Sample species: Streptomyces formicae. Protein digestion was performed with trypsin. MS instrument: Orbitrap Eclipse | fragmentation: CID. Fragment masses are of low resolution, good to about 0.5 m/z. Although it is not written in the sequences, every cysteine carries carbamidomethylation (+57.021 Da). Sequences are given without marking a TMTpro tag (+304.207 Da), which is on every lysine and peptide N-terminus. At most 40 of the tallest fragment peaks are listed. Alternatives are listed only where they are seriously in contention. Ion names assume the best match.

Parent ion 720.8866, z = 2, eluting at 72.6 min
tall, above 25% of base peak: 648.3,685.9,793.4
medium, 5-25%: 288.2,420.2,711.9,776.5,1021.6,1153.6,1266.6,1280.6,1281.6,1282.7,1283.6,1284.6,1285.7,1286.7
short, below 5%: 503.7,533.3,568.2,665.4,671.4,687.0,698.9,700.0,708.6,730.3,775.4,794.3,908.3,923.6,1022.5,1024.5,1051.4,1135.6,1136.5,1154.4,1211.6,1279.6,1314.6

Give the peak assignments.
y2+ at 288.2; y5+ at 665.4; y6+ at 793.4; y8+ at 1021.6; b1+ at 420.2; b2+ at 533.3; b3+ at 648.3; b4+ at 776.5; b5+ at 923.6; b6+ at 1024.5; b7+ at 1153.6; b8+ at 1266.6; y6-H2O+ at 775.4; b7-H2O+ at 1135.6; prec-H2O++ at 711.9; y6+ iso1 at 794.3; y8+ iso1 at 1022.5; b7+ iso1 at 1154.4

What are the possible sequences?
DLDQFTEIR 0.99

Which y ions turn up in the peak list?
y2, y5, y6 and y8.

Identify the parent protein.
D-amino-acid oxidase (KY5_6952c, A0A291QJI0), residues 85 to 93.